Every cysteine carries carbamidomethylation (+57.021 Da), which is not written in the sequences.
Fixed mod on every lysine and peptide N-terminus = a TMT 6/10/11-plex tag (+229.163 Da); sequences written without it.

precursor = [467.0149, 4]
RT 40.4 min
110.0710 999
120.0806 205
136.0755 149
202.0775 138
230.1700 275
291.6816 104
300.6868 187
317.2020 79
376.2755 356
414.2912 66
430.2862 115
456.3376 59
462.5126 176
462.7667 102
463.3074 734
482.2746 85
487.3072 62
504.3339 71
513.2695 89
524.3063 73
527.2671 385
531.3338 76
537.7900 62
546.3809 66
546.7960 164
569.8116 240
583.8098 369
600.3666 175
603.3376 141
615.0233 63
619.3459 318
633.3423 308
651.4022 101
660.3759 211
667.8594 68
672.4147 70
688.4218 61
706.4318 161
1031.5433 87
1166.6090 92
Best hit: SLTELEELVHSK plus a sodium ion in place of a proton (+21.982 Da), site not determined, probability 0.90
Observed mass: 1864.030 Da
Assigned peaks: y1+ (376.2755), y2+ (463.3074), y3+ (600.3666), y3++ (300.6868), y6++ (482.2746), y7++ (546.7960), y8++ (603.3376), y9++ (667.8594), b1+ (317.2020), b2+ (430.2862), b3+ (531.3338), b4+ (660.3759), b8+ (1166.6090), y3-H2O++ (291.6816), y7-H2O++ (537.7900), prec-H2O++++ (462.5126), immonium H (110.0710), intact tag (230.1700), prec-H2O++++ isotope (462.7667)

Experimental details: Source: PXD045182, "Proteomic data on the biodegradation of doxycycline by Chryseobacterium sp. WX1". The biological material was derived from Chryseobacterium sp. P567. Recorded for this sample: strain: WX1; material: cells; time: 24 h; medium: doxycycline degradation medium. Protease: trypsin. Measured on Orbitrap Exploris 480 (HCD).